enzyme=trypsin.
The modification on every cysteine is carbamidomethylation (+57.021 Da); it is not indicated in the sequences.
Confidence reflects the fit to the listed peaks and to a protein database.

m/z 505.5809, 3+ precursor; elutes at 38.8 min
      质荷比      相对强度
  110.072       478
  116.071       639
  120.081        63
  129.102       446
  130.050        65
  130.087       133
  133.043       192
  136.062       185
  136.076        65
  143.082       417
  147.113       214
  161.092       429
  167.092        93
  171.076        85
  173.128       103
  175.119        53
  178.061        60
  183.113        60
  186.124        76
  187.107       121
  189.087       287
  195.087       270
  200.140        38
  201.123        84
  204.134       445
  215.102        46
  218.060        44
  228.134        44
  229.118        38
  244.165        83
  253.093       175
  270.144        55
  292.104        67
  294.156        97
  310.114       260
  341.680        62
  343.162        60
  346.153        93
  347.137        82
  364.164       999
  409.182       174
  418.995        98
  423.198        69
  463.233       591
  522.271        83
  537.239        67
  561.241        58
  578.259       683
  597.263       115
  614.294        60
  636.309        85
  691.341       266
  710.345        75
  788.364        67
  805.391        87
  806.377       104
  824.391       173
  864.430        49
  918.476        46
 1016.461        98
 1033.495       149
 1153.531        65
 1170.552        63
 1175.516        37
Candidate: STVGHDLNLDVCGK, probability 99%
Modifications: only the fixed ones | Elemental formula: C62H103N19O23S | Precursor error: +0.9 ppm | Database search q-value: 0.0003 | Order not shown by the fragments: S1-T2
What each peak is:
* 147.113 = y1
* 204.134 = y2
* 364.164 = y3
* 463.233 = y4
* 578.259 = y5
* 691.341 = y6
* 805.391 = y7
* 918.476 = y8
* 1033.495 = y9
* 1170.552 = y10
* 614.294 = y11 2+
* 189.087 = b2
* 597.263 = b6
* 710.345 = b7
* 824.391 = b8
* 129.102 = y1-H2O
* 130.087 = y1-NH3
* 186.124 = y2-H2O
* 187.107 = y2-NH3
* 346.153 = y3-H2O
* 347.137 = y3-NH3
* 788.364 = y7-NH3
* 1016.461 = y9-NH3
* 1153.531 = y10-NH3
* 171.076 = b2-H2O
* 270.144 = b3-H2O
* 806.377 = b8-H2O
* 161.092 = a2
* 167.092 = int(GH-CO)
* 173.128 = int(TV-CO)
* 183.113 = int(TV-H2O)
* 195.087 = int(GH)
* 200.140 = int(LN-CO)
* 201.123 = int(TV)
* 215.102 = int(DV)
* 218.060 = int(CG)
* 228.134 = int(LN)
* 229.118 = int(DL)
* 253.093 = int(HD)
* 294.156 = int(VGH)
* 310.114 = int(GHD)
* 343.162 = int(DLN)
* 409.182 = int(VGHD)
* 423.198 = int(GHDL)
* 110.072 = imm(H)
* 133.043 = imm(C(cam))